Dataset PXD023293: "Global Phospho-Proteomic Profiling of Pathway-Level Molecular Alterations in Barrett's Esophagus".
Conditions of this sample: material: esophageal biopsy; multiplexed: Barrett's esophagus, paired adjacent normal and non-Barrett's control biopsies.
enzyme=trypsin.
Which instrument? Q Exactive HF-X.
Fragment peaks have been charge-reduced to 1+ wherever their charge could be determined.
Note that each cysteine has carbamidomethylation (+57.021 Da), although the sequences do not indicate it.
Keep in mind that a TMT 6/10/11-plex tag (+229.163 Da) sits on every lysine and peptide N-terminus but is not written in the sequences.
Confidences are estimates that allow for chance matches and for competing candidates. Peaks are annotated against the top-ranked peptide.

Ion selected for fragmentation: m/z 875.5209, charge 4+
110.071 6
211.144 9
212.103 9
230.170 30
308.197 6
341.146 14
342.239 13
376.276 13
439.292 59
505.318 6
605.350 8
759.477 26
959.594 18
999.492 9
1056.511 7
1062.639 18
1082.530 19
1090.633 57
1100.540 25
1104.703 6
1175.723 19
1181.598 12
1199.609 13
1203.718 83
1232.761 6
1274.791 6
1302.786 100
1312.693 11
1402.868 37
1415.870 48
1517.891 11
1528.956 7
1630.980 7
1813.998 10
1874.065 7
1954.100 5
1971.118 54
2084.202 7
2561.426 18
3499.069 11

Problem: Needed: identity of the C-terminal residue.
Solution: Lysine, symbol K.

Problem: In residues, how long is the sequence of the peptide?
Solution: 23 residues long.

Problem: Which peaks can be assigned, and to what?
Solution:
| m/z | ion |
|---|---|
| 376.276 | y1 |
| 505.318 | y2 |
| 1104.703 | y5 |
| 1232.761 | y6 |
| 1402.868 | y8 |
| 1517.891 | y9 |
| 1630.980 | y10 |
| 1874.065 | y12 |
| 1971.118 | y13 |
| 2084.202 | y14 |
| 759.477 | b3 |
| 959.594 | b5 |
| 1090.633 | b6 |
| 1203.718 | b7 |
| 1302.786 | b8 |
| 1415.870 | b9 |
| 1528.956 | b10 |
| 1954.100 | y13-NH3 |
| 1062.639 | a6 |
| 1175.723 | a7 |
| 1274.791 | a8 |
| 3499.069 | parent |
| 211.144 | int(LP) |
| 212.103 | int(PN) |
| 341.146 | int(PNE) |
| 230.170 | intact tag |

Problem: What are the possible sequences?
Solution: GKDLSMIVLLPNEIDGLQKLEEK (confidence 98%)

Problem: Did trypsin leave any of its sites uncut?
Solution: n = 2; after K2 and K19.

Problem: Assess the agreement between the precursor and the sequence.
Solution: -0.3 ppm, based on a calculated m/z of 875.5211.

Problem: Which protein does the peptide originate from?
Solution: Serpin B3 (SERPINB3, P29508), residues 238 to 260 (shared; other genes: 1).